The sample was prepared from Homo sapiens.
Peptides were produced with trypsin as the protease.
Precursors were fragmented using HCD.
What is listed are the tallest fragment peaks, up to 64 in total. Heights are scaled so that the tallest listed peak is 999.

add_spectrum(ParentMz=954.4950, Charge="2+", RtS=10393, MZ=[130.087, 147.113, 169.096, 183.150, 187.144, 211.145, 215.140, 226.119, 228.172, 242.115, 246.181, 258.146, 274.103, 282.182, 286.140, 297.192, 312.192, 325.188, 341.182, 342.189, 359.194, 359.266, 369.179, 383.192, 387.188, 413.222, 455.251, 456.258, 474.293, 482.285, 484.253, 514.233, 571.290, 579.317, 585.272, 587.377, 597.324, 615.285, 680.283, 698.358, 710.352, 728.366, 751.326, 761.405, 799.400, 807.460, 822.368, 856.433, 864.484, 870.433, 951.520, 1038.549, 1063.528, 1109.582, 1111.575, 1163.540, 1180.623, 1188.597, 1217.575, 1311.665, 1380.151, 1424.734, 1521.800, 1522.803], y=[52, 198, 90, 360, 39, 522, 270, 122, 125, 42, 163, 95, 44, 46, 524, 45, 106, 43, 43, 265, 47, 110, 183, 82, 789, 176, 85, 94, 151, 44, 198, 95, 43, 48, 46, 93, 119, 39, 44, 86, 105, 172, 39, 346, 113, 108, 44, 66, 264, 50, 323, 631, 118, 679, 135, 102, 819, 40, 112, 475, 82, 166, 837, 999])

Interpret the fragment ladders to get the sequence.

At charge 2+, a precursor m/z of 954.4950 gives a neutral mass of 1906.975 Da.

y ladder as read from the C-terminus, with water plus a proton (19.018) as the base:
y1 147.113: +128.095 = K
y2 246.181: +99.068 = V
y3 359.266: +113.085 = L/I
y4 474.293: +115.027 = D
y5 587.377: +113.084 = L/I
y7 807.460: +220.083 = maybe G + Y; order not shown
y8 864.484: +57.024 = G
y9 951.520: +87.036 = S
y10 1038.549: +87.029 = S
y11 1109.582: +71.033 = A
y12 1180.623: +71.041 = A
y13 1311.665: +131.042 = M
y15 1521.800: +210.135 = maybe L/I + P; order not shown
Remaining mass between the last y ion and MH+: 386.18 = residues left unassigned

b ions in order from the N-terminus, measured from a proton (1.007):
b? 286.140: +285.133 = maybe E + R, or V + W; order not shown
b? 387.188: +101.048 = T
b? 597.324: +210.136 = maybe L/I + P; order not shown
b? 728.366: +131.042 = M
b? 799.400: +71.034 = A
b? 870.433: +71.033 = A

Together the steps give [gap 285.133]T[gap 210.136]MAASSG[gap 220.083]LDLVK, with each open stretch written as its mass. Any L could be I.

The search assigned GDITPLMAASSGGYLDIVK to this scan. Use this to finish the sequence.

Gap 285.133 -> GDI (285.132)
Gap 210.136 -> PL (210.137)
Gap 220.083 -> GY (220.085)
Calculated mass 1906.971 Da; observed 1906.975 Da.

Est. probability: 99%
Ions assigned: 130.087 is y1-NH3, 147.113 is y1, 183.150 is int(PL-CO), 187.144 is int(IT-CO), 211.145 is int(PL), 215.140 is int(IT), 228.172 is y2-H2O, 246.181 is y2, 258.146 is a3, 286.140 is b3, 312.192 is int(ITP), 359.194 is a4, 359.266 is y3, 369.179 is b4-H2O, 387.188 is b4, 413.222 is int(PLMA), 474.293 is y4, 571.290 is int(PLMAAS), 579.317 is b6-H2O, 587.377 is y5, 597.324 is b6, 710.352 is b7-H2O, 728.366 is b7, 761.405 is y15++, 799.400 is b8, 807.460 is y7, 864.484 is y8, 870.433 is b9, 951.520 is y9, 1038.549 is y10, 1109.582 is y11, 1180.623 is y12, 1311.665 is y13, 1521.800 is y15, 1522.803 is y15 13C